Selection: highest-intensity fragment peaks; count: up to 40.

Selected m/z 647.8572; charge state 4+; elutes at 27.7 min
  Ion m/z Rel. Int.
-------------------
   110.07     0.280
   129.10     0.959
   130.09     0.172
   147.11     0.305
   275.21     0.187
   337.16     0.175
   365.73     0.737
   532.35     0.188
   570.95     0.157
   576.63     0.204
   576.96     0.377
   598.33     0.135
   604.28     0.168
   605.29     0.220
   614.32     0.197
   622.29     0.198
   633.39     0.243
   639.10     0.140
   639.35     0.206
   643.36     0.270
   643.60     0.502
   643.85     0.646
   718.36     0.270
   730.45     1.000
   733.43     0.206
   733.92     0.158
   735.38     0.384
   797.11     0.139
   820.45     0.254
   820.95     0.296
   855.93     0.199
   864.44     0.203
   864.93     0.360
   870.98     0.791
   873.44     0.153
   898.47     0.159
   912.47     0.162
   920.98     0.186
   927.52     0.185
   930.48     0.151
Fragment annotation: 147.11 = y1 +K, 275.21 = y2 +K, 532.35 = y5 +ASV, 633.39 = y6 +T, 730.45 = y7 +P, 365.73 = y7^2+, 733.43 = y13^2+, 820.45 = y14^2+ +C[Propionamide], 870.98 = y15^2+ +T, 927.52 = y16^2+ +I, 797.11 = y21^3+, 337.16 = b3 +QAH, 622.29 = b6 +IGD, 735.38 = b7 +I, 873.44 = b15^2+, 129.10 = y1-18, 130.09 = y1-17, 604.28 = b6-18, 718.36 = b7-17, 864.44 = b15-18^2+, 864.93 = b15-17^2+, 920.98 = b16-18^2+, 643.36 = prec-18^4+, 643.60 = prec-17^4+, 110.07 = imm. H, 643.85 = prec-17^4+ isotope, 820.95 = y14^2+ isotope
Sequence: QAHIGDIITC[Propionamide]HIRESIPTASVKK
Probability correct: 90%
Next best: -
PTMs: propionamide on C10
Calculated monoisotopic mass: 2587.3904 Da
Precursor mass error: +3.6 ppm
Backbone bonds with an ion: 13 of 22
Protein: Large ribosomal subunit protein uL14 (rplN, B2UMS9)
Taxon: Akkermansia muciniphila
Neutral mass: 2587.400 Da
Order not shown by the fragments: Q1-A2, I4-D6, H11-S15, A19-V21

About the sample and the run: The sample analysed here came from Akkermansia muciniphila ATCC BAA-835. The peptides result from digestion with trypsin. Instrument = Orbitrap Exploris 480; fragmentation = HCD.